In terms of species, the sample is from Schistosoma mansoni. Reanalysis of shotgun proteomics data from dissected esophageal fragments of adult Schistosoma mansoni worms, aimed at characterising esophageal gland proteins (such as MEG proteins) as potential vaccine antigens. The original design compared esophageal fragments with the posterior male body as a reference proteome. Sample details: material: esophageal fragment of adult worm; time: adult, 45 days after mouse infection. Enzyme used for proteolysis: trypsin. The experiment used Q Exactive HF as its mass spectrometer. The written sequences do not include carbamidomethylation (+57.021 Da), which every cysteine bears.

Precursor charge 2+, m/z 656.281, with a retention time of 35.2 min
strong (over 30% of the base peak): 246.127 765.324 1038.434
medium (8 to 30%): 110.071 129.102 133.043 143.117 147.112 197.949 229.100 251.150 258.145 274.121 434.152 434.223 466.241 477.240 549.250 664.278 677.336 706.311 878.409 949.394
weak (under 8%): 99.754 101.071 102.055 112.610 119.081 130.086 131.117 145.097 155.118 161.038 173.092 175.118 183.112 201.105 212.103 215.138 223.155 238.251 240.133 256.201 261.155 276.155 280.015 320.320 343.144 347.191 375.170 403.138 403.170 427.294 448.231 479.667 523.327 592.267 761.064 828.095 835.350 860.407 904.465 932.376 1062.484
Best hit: CLCLTDDSAEK
Confidence: 99%
Explained intensity: 58% | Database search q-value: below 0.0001
Assignments: 102.055 imm(E) | 129.102 y_1-H2O | 130.086 y_1-NH3 | 133.043 a_1 | 147.112 y_1 | 215.138 LT internal | 246.127 a_2 | 258.145 y_2-H2O | 274.121 b_2 | 276.155 y_2 | 347.191 y_3 | 375.170 CLT internal | 434.152 b_3 | 434.223 y_4 | 549.250 y_5 | 664.278 y_6 | 765.324 y_7 | 878.409 y_8 | 1038.434 y_9
Probable co-eluting peptide: HLSQPNLNINENDSTNR (3+, m/z 655.98): 175.118 y_1 | 251.150 b_2 | 466.241 b_4 | 477.240 y_4 | 592.267 y_5 | 677.336 b_6 | 706.311 y_6 | 835.350 y_7 | 904.465 b_8 | 949.394 y_8 | 1062.484 y_9